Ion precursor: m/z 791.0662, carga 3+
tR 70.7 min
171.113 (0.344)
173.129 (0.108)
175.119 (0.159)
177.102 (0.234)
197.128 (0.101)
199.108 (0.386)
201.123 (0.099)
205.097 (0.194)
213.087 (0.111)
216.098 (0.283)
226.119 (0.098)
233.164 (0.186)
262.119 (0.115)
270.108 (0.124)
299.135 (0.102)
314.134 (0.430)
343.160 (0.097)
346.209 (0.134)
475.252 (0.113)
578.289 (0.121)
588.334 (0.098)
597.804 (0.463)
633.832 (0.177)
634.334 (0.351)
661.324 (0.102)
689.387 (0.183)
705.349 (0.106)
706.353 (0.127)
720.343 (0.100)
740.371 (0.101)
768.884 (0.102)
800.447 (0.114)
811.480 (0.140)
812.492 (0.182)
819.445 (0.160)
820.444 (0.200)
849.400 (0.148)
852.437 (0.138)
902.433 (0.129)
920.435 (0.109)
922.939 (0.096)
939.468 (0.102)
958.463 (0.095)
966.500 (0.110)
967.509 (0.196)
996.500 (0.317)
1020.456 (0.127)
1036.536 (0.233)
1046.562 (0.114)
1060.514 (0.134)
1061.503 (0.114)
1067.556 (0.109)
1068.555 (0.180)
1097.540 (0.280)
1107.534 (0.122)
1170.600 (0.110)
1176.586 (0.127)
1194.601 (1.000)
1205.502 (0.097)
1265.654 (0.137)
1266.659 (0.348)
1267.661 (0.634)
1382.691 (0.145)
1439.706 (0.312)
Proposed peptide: TNTAGQFSLTGVPTGSYTLEAQK
ID confidence: confident
Not ruled out: n/a
Mods: none
Chemical formula: C103H163N27O37
Monoisotopic mass: 2370.1703 Da
Backbone bonds with an ion: 10 of 22
Residues the ladder does not order: T1-N2, T3-V12, A21-K23
Fragment annotation:
- b2, 216.098
- b3-H2O, 299.135
- int PTGS, 343.160
- y3, 346.209
- y4, 475.252
- y5, 588.334
- y11^2+, 597.804
- y6, 689.387
- y7, 852.437
- b9-H2O, 902.433
- y8, 939.468
- y9, 996.500
- b11-H2O, 1060.514
- b11-NH3, 1061.503
- y10, 1097.540
- y11-H2O, 1176.586
- y11, 1194.601

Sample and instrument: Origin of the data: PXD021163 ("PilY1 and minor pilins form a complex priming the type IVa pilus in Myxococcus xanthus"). Organism of origin: Myxococcus xanthus DK 1622. The enzyme used for digestion was trypsin. The instrument was Q Exactive.